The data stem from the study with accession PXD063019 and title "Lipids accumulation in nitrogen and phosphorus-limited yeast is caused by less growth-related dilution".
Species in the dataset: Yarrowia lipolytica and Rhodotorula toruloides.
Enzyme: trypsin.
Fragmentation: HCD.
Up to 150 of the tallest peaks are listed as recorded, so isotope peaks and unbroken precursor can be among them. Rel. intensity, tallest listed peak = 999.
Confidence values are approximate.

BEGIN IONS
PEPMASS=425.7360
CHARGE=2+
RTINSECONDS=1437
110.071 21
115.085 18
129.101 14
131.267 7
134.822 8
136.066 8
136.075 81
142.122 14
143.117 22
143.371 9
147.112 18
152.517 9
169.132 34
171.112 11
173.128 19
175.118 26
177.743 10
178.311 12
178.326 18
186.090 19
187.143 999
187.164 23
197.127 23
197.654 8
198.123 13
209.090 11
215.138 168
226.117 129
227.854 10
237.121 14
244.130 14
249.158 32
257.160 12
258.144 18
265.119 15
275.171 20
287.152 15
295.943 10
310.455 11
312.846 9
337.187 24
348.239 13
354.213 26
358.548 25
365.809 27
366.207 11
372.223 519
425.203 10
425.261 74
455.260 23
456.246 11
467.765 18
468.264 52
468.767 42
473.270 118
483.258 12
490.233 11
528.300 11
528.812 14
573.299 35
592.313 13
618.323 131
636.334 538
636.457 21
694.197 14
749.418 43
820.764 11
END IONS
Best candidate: TLYTPQK
How sure: secure, 99%
Close rivals: nothing close
Molecular formula: C39H63N9O12
Intensity explained: 78%
Backbone bonds with an ion: 6 of 6
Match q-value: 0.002
Neutral mass: 849.457 Da
Labelled peaks: a2 = 187.14 | y5 = 636.33 | y3 = 372.22 | b2 = 215.14 | y5-H2O = 618.32 | PQ internal = 226.12 | y4 = 473.27 | Y immonium = 136.08 | y6 = 749.42 | y3-H2O = 354.21 | b2-H2O = 197.13 | y4-H2O = 455.26 | y2 = 275.17 | y2-NH3 = 258.14 | y1 = 147.11 | YT internal = 265.12 | y1-H2O = 129.10 | YT-CO internal = 237.12 | PQ-CO internal = 198.12 | y2-H2O = 257.16 | y6-H2O++ = 366.21 | y4-NH3 = 456.25